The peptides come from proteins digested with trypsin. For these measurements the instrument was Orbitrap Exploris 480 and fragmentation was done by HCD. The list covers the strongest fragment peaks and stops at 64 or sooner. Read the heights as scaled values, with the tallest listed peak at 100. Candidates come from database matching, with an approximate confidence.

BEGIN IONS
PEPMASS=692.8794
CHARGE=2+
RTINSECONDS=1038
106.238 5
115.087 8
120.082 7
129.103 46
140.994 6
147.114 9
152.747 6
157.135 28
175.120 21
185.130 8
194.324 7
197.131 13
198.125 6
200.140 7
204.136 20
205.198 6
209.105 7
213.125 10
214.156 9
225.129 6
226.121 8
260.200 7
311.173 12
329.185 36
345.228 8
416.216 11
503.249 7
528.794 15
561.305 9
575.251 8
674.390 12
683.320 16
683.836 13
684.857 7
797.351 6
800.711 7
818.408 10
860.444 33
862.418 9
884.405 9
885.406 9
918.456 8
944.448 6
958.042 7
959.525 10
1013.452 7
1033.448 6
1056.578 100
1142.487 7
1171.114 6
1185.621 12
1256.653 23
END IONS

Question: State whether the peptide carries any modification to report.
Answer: Nope.

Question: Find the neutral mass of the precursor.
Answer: The calculation (m/z − 1.00728) × 2 returns 1383.744 Da.

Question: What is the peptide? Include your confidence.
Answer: KAEPVGEITDAVR
Estimated probability: 99%

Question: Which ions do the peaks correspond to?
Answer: y1 = 175.120, int PV = 197.131, b2 = 200.140, b3-18 = 311.173, b3 = 329.185, y3 = 345.228, y10^2+ = 528.794, y5 = 561.305, y6 = 674.390, y9 = 959.525, y10 = 1056.578, y11 = 1185.621, y12 = 1256.653

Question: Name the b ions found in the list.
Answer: b2 and b3.

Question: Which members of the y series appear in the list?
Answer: y1, y3, y5, y6, y9, y10, y11 and y12.